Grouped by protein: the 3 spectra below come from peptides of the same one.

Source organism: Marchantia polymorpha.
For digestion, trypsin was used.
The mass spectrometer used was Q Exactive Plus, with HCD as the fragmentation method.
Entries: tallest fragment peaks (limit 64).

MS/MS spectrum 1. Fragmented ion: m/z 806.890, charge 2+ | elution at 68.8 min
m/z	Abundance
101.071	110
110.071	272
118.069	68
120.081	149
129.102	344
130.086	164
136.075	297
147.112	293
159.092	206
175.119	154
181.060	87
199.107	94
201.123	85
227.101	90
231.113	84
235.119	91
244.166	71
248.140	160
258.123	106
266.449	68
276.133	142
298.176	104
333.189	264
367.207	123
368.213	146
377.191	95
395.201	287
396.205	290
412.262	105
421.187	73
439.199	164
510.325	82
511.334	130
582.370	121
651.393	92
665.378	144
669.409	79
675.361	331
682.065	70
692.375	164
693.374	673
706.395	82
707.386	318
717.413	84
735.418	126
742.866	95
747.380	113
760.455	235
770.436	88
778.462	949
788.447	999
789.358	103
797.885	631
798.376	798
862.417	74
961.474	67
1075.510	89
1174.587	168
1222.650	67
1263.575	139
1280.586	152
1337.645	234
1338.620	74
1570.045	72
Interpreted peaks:
798.376  precursor-NH3 2+
797.885  precursor-H2O 2+
129.102  y1-H2O
136.075  Y immonium
147.112  y1
333.189  y2
1337.645  y10
159.092  W immonium
1174.587  y9
130.086  y1-NH3
439.199  b3
248.140  a2
1280.586  b10
120.081  F immonium
276.133  b2
1263.575  b10-NH3
747.380  y5
101.071  a1
258.123  b2-H2O
742.866  y11 2+
1075.510  y8
862.417  y6
421.187  b3-H2O
961.474  y7
Putative peptide: QFYVNVDREEWK
Confidence: 99%
Alternatives: none

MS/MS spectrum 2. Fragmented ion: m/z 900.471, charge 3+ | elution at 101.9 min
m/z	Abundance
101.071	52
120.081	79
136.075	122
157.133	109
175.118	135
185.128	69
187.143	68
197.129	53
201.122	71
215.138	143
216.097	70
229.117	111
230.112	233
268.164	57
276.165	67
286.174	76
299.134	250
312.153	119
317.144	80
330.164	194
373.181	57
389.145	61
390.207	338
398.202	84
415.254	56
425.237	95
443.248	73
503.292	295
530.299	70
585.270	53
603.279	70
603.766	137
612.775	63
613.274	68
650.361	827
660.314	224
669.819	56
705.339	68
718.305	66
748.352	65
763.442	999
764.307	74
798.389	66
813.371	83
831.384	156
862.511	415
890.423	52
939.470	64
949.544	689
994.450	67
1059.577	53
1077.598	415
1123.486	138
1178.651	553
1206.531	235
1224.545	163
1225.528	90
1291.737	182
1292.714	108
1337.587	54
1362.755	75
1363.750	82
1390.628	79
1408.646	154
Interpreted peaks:
763.442  y6
650.361  y5
949.544  y8
1178.651  y10
1077.598  y9
862.511  y7
390.207  y3
503.292  y4
299.134  internal TQS-H2O
1206.531  b10-H2O
230.112  internal TQ
330.164  b3
1291.737  y11
1224.545  b10
831.384  b7
1408.646  b12
215.138  internal TL
1123.486  b9
175.118  y1
136.075  Y immonium
312.153  b3-H2O
229.117  b2
157.133  internal LA-CO
425.237  b4-H2O
813.371  b7-H2O
1363.750  y12 isotope
317.144  internal TQS
120.081  F immonium
286.174  internal TLA
1362.755  y12
443.248  b4
201.122  a2
216.097  internal QS
603.279  b5
530.299  y9-H2O 2+
185.128  internal LA
187.143  internal TL-CO
994.450  b8
276.165  y2
718.305  b6
389.145  internal LC(cam)D
268.164  internal TLA-H2O
373.181  y3-NH3
415.254  a4
1059.577  y9-H2O
197.129  internal TL-H2O
585.270  b5-H2O
101.071  Q immonium
Putative peptide: LDTLC(cam)DLYETLAITQSVIFINTR
Confidence: 99%
Alternatives: none

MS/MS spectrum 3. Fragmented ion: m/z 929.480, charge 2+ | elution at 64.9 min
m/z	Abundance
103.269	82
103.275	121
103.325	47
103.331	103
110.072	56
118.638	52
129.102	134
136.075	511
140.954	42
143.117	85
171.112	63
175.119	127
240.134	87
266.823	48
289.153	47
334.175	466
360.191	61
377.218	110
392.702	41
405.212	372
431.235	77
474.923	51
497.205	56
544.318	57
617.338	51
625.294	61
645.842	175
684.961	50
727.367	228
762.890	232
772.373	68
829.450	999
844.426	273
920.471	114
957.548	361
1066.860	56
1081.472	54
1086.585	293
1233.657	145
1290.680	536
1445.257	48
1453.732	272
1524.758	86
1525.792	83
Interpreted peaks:
829.450  y7
1290.680  y11
136.075  Y immonium
334.175  b3
405.212  b4
957.548  y8
1086.585  y9
844.426  y14 2+
1453.732  y12
762.890  y13 2+
727.367  y12 2+
645.842  y11 2+
1233.657  y10
175.119  y1
920.471  precursor-H2O 2+
377.218  a4
1524.758  y13
143.117  a2
431.235  y3
772.373  b7
171.112  b2
625.294  b6
544.318  y4
497.205  internal YGFE
617.338  y10 2+
Putative peptide: GIYAYGFEKPSTIQQR
Confidence: 99%
Alternatives: none

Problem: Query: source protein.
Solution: RNA helicase (AXG93_3661s1020, A0A176VKJ8).

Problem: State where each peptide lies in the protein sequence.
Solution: GIYAYGFEKPSTIQQR (102-117), QFYVNVDREEWK (303-314), LDTLCDLYETLAITQSVIFINTR (315-337).

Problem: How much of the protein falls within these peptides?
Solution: They account for 51 of the protein's 461 residues (11%).